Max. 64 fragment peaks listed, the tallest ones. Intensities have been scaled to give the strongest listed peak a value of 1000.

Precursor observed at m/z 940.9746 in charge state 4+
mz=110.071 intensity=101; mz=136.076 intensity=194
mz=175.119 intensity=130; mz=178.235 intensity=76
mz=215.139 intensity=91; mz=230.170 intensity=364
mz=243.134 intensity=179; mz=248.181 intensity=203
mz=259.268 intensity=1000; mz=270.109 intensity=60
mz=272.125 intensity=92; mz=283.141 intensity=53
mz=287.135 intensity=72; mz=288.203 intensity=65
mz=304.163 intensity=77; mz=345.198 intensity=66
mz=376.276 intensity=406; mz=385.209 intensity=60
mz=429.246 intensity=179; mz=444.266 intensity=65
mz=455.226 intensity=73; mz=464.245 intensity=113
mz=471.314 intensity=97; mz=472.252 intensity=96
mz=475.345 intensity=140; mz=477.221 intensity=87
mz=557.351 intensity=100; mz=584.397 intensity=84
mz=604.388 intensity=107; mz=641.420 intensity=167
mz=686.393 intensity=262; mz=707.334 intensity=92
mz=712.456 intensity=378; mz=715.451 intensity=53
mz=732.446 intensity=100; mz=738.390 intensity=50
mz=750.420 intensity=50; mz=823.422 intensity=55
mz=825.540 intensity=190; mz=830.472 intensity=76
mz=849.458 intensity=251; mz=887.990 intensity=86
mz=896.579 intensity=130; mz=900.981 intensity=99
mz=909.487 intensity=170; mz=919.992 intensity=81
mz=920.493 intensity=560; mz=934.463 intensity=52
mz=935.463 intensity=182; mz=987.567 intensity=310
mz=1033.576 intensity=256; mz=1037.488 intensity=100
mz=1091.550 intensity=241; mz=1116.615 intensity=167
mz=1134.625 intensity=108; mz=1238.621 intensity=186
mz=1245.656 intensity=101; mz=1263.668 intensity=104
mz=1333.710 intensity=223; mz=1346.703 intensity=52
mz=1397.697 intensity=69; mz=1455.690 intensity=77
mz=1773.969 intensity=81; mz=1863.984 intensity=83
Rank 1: [TMT6plex]-GALIGALAGNNEYINAEGTNEQTQDPSAQEVK[TMT6plex]
Chance of being right: 90%
Modifications: a TMT 6/10/11-plex tag on the N-terminus and a TMT 6/10/11-plex tag on K32
Molecular formula: C154[13C]8H260N42[15N]2O58
Theoretical neutral mass: 3759.8957 Da
Precursor error: -7.0 ppm
Bonds covered: 11 of 31
Protein match: Glycine betaine transport ATP-binding protein OpuAA (opuAA, P46920)
Protein positions: 387-418
Protein's organism: Bacillus subtilis
Neutral mass: 3759.869 Da
Fragment annotation:
y1: 376.276
y2: 475.345
y3: 604.388
y4: 732.446
y7: 987.567
b3: 471.314
b4: 584.397
b5: 641.420
b6: 712.456
b7: 825.540
b8: 896.579
int. SAQ: 287.135
imm(Y): 136.076
cleaved tag: 230.170

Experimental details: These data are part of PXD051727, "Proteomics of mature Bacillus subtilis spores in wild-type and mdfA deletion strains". Species sampled: Bacillus subtilis PY79. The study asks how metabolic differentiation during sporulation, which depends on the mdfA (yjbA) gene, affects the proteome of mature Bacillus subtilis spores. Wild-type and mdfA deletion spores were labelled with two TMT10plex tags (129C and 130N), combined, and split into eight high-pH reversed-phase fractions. Recorded for this sample: strain: PY79; material: mature spores; extract: high pH reversed-phase peptide fraction; fraction: 2. Digest: trypsin. The spectra were recorded on Orbitrap Fusion.